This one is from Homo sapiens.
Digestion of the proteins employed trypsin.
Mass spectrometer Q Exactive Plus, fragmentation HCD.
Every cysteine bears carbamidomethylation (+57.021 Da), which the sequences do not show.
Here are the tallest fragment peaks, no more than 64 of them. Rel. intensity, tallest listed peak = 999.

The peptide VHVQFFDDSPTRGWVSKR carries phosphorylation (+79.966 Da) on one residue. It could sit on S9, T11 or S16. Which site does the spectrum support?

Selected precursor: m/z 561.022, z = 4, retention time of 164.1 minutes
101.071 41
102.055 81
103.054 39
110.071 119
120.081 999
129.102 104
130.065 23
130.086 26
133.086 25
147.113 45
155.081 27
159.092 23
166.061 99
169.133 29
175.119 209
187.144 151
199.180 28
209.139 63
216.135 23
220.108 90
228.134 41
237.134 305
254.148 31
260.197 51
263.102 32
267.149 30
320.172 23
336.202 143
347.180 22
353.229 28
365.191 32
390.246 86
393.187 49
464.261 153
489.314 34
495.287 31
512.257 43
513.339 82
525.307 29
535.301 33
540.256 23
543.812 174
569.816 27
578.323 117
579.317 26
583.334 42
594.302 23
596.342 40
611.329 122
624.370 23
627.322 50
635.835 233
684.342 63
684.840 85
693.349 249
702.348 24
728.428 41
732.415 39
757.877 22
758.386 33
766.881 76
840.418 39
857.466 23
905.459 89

The fragment evidence, y8^2 at 495.287 and y9^2 at 543.812, agrees with S9 but not with T11. It is S9, and not S16, that fits y3 at 390.246, y9^2 at 543.812 and y6 at 732.415. The peptide is VHVQFFDDS(ph)PTRGWVSKR, with the modification on S9.

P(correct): 99%
What each peak is:
m/z 101.071: Q immonium
m/z 110.071: H immonium
m/z 120.081: F immonium
m/z 159.092: W immonium
m/z 175.119: y1
m/z 209.139: a2
m/z 216.135: int(SK)
m/z 228.134: int(VQ)
m/z 237.134: b2
m/z 263.102: int(FD)
m/z 336.202: b3
m/z 365.191: int(HVQ)
m/z 390.246: y3
m/z 464.261: b4
m/z 489.314: y4
m/z 495.287: y8^2
m/z 535.301: y9-NH3^2
m/z 543.812: y9^2
m/z 578.323: y10-H3PO4^2
m/z 583.334: a5
m/z 594.302: b5-NH3
m/z 611.329: b5
m/z 635.835: y11-H3PO4^2
m/z 693.349: y12-H3PO4^2
m/z 732.415: y6
m/z 766.881: y13-H3PO4^2
m/z 840.418: y14-H3PO4^2